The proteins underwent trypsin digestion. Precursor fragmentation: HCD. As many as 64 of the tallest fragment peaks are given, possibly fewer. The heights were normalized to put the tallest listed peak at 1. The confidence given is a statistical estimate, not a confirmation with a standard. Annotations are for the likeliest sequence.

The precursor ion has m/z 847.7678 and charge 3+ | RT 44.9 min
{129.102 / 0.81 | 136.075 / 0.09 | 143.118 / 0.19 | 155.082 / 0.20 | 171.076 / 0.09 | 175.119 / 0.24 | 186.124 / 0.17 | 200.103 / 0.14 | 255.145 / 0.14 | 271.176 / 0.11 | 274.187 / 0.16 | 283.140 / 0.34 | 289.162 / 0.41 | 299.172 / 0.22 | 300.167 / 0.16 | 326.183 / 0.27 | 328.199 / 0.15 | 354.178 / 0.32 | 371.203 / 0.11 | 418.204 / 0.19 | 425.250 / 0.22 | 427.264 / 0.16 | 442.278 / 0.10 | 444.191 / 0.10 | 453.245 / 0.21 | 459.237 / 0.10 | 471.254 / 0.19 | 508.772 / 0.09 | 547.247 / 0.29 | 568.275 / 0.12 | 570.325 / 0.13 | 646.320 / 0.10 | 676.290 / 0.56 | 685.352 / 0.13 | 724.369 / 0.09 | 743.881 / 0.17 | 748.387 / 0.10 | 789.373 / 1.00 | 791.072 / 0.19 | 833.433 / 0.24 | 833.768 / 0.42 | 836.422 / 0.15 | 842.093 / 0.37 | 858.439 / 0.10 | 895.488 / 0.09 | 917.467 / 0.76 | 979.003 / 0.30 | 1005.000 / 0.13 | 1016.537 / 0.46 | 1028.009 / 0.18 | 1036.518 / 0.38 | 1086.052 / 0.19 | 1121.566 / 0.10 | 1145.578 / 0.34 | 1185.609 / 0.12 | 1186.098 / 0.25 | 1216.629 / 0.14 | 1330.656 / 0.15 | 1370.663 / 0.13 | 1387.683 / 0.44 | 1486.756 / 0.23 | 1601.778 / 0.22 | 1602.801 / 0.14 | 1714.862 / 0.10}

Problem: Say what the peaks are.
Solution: 175.119 is y1, 186.124 is int. GK, 200.103 is int. GAA, 283.140 is b3-NH3, 289.162 is y2, 299.172 is int. GAAV, 300.167 is b3, 354.178 is b4-NH3, 371.203 is b4, 418.204 is y3, 453.245 is b5-NH3, 459.237 is y7++, 508.772 is y8++, 547.247 is y4, 568.275 is b6-NH3, 676.290 is y5, 743.881 is y13++, 789.373 is y6, 842.093 is parent-NH3+++, 917.467 is y7, 979.003 is y18++, 1016.537 is y8, 1028.009 is y19-NH3++, 1036.518 is y19++, 1086.052 is y20++, 1121.566 is y21++, 1145.578 is y9, 1185.609 is y23++, 1330.656 is y11, 1370.663 is y12-NH3, 1387.683 is y12, 1486.756 is y13, 1601.778 is y14, 1714.862 is y15

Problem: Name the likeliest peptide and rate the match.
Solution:
  [+43.0058]-KGAAVDGGKLDVGNAEVKLEEENR [99%]